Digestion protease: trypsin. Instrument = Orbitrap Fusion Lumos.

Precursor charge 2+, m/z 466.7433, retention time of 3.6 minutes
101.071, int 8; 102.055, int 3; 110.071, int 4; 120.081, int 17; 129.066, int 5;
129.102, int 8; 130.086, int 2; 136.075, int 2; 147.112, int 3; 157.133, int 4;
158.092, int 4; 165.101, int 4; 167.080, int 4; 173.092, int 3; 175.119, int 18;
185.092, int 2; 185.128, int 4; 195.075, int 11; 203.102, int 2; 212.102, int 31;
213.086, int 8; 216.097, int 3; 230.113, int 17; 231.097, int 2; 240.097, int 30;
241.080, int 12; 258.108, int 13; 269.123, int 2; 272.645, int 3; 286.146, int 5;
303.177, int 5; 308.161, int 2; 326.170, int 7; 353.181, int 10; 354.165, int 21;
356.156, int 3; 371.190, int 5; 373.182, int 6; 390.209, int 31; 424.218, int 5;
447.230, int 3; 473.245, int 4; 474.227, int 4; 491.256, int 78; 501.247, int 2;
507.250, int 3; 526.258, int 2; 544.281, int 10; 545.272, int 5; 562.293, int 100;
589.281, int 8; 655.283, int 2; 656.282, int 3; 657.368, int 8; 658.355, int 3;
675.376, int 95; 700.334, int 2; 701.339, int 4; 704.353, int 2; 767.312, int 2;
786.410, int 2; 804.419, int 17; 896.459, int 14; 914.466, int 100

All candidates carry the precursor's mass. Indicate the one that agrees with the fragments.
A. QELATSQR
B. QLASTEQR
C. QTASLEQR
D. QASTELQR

The answer is A, QELATSQR. Looking at matched b and y ions, we get 9 for A, 3 for B, 4 for C and 3 for D.

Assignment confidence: 0.99
Peaks accounted for: 175.119 = y(1)+; 303.177 = y(2)+; 390.209 = y(3)+; 491.256 = y(4)+; 562.293 = y(5)+; 675.376 = y(6)+; 804.419 = y(7)+; 258.108 = b(2)+; 371.190 = b(3)+; 158.092 = y(1)-NH3+; 373.182 = y(3)-NH3+; 473.245 = y(4)-H2O+; 474.227 = y(4)-NH3+; 544.281 = y(5)-H2O+; 545.272 = y(5)-NH3+; 272.645 = y(5)-H2O++; 657.368 = y(6)-H2O+; 658.355 = y(6)-NH3+; 786.410 = y(7)-H2O+; 240.097 = b(2)-H2O+; 241.080 = b(2)-NH3+; 353.181 = b(3)-H2O+; 354.165 = b(3)-NH3+; 424.218 = b(4)-H2O+; 101.071 = a(1)+; 230.113 = a(2)+; 157.133 = internal LA-CO; 173.092 = internal AT; 185.128 = internal LA; 216.097 = internal SQ; 102.055 = E immonium